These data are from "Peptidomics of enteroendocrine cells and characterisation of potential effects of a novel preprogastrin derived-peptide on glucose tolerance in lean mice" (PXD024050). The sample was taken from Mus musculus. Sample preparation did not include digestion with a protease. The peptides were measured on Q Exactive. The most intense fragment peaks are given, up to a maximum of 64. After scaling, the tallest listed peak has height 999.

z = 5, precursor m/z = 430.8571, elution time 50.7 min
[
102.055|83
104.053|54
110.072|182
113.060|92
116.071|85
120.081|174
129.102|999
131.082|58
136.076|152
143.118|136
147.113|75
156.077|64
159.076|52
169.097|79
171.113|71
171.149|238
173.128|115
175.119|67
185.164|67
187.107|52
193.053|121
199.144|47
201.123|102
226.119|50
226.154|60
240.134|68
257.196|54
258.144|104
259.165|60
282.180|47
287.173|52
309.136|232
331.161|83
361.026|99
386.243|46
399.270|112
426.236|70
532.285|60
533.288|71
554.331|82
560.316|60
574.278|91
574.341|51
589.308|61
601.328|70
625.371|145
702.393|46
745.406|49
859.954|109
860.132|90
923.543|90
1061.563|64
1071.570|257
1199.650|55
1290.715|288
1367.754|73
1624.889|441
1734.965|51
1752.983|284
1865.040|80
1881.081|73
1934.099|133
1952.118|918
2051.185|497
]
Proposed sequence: VVAKKPAEKKPTTEEKKPAA
Estimated probability: 90%
Elemental formula: C96H168N26O29
Error: +1.0 ppm
Share of listed intensity explained: 41%
Bonds covered: 8 of 19
Protein match: Large ribosomal subunit protein uL4 (Rpl4, Q9D8E6)
Protein's organism: Mus musculus
Measured neutral mass: 2149.249 Da
Order not shown by the fragments: P6-K10, P11-K16, P18-A20
Annotated peaks: imm(E) 102.055; a(2) 171.149; b(2) 199.144; y(3)-18 240.134; y(3) 258.144; y(4) 386.243; internal-KPAE 426.236; internal-PAEKK 554.331; y(6)-18 625.371; y(10) 1071.570; y(15) 1624.889; y(16)-18 1734.965; y(16) 1752.983; y(17) 1881.081; y(18)-18 1934.099; y(18) 1952.118; y(19) 2051.185